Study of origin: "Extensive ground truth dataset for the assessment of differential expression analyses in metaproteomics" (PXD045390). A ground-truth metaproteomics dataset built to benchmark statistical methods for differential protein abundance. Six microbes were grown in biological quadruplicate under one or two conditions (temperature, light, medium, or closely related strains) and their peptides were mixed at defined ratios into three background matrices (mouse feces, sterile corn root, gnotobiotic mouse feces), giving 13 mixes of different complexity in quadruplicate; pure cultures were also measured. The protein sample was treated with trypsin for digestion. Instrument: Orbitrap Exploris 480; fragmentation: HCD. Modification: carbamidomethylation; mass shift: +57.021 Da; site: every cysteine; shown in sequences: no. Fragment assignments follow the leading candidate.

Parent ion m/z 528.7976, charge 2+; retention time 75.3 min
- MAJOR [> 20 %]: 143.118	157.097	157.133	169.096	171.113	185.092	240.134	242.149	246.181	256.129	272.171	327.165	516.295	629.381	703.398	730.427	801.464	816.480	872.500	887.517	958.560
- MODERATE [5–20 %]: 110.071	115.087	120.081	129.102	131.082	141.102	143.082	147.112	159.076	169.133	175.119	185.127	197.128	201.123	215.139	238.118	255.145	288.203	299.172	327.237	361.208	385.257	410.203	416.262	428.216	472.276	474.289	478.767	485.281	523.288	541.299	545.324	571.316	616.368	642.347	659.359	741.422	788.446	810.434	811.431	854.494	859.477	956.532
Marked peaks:
175.119	y(1) +R
272.171	y(2) +P
385.257	y(3) +I
516.295	y(4) +M
629.381	y(5) +L
730.427	y(6) +T
801.464	y(7) +A
872.500	y(8) +A
485.281	y(9)(2+) +P
185.092	b(2) +SP
256.129	b(3) +A
327.165	b(4) +A
428.216	b(5) +T
541.299	b(6) +L
255.145	y(2)-NH3
854.494	y(8)-H2O
238.118	b(3)-H2O
410.203	b(5)-H2O
523.288	b(6)-H2O
157.097	a(2)
299.172	a(4)
115.087	internal-AA-CO
141.102	internal-PA-CO
143.082	internal-AA
169.096	internal-PA
197.128	internal-TL-H2O
215.139	internal-TL
240.134	internal-PAA
Suggested sequence: SPAATLMIPR (99%)
Elemental formula: C46H81N13O13S
Monoisotopic mass: 1055.5798 Da
Mass error: +0.8 ppm
Matched intensity: 52%
Backbone bonds with an ion: 9 of 9
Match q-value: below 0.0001
Precursor neutral mass: 1055.581 Da
Likely co-fragmented peptide: VAALSAAIDVK/2 at m/z 529.32, with y(1) 147.112, b(2) 171.113, b(3) 242.149, y(2) 246.181, y(3) 361.208, y(4) 474.289, y(6) 616.368, y(7) 703.398, y(8) 816.480, y(9) 887.517, y(10) 958.560